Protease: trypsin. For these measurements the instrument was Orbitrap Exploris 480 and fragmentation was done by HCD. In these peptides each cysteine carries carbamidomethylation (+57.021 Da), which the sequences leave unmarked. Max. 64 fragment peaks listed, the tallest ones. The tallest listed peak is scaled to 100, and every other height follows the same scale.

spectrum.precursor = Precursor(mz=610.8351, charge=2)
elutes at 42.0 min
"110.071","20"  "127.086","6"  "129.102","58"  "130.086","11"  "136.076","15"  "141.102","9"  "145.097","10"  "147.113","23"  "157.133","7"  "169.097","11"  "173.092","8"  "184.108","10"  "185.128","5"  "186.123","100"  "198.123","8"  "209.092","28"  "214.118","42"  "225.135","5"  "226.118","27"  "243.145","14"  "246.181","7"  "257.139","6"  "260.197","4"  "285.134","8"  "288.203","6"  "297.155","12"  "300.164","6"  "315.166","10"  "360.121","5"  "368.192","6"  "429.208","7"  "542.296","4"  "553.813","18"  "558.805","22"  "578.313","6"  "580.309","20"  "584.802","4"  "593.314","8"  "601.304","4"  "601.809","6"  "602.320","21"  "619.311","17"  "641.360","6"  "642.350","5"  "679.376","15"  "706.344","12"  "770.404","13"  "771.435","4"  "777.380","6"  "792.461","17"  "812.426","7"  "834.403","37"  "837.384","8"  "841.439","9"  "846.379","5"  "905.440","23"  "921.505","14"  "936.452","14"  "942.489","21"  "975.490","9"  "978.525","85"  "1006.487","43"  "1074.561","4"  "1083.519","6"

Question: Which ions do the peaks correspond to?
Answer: y_1-H2O 129.102, y_1-NH3 130.086, immonium Y 136.076, y_1 147.113, b_2-H2O 225.135, b_2-NH3 226.118, b_2 243.145, y_2 246.181, b_3 300.164, b_4 429.208, b_5 542.296, y_10++ 553.813, y_5 580.309, prec-NH3++ 602.320, b_6 641.360, y_6 679.376, y_7 792.461, b_8 812.426, y_8 921.505, b_9 975.490, y_9 978.525, b_10 1074.561

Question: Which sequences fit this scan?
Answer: NKGELVGNYVK [99%]
Probable second peptide in the scan: NVTAGASPM(ox)DIK/2 at m/z 610.30, with b_2 214.118, y_2 260.197, b_3 315.166, y_5 619.311, y_6 706.344, y_7 777.380, y_8 834.403, y_9 905.440, y_10 1006.487